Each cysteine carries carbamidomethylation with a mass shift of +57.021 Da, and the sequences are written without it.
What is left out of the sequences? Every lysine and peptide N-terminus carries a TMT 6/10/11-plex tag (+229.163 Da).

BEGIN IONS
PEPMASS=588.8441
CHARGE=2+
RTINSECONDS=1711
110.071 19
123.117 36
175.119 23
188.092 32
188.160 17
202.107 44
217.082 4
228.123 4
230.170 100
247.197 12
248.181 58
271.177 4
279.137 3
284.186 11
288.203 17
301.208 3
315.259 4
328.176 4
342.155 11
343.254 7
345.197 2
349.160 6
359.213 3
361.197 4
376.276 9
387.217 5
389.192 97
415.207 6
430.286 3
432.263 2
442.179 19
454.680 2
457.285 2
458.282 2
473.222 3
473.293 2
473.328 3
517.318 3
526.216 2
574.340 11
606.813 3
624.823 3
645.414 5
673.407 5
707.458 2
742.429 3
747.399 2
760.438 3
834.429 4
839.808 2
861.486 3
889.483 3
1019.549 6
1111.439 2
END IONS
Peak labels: 175.119 -> y1, 230.170 -> tag ion, 271.177 -> y2-17, 288.203 -> y2, 315.259 -> a1, 343.254 -> b1, 430.286 -> b2, 517.318 -> b3, 574.340 -> b4, 645.414 -> a5, 673.407 -> b5, 742.429 -> b6-18, 747.399 -> y7, 760.438 -> b6, 834.429 -> y8, 861.486 -> a7, 889.483 -> b7
Peptide call: LSSGVSEIR
How sure: 0.90
Molecular formula: C47[13C]4H90N13[15N]O17
Calculated mass: 1175.6713 Da
Error: +2.0 ppm
Intensity explained: 31%
Bonds covered: 8 of 8
Organism: Homo sapiens
Observed mass: 1175.674 Da
Residues the ladder does not order: none

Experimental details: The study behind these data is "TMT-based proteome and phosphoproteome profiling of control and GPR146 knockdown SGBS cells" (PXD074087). Species sampled: Homo sapiens. Experimental condition: strain: SGBS; material: preadipocyte cells; extract: TiO2-enriched phosphopeptides; multiplexed conditions: control and GPR146 knockdown, 3 replicates each. Digestion enzyme: trypsin. Spectra from Orbitrap Fusion Lumos, fragmentation method HCD.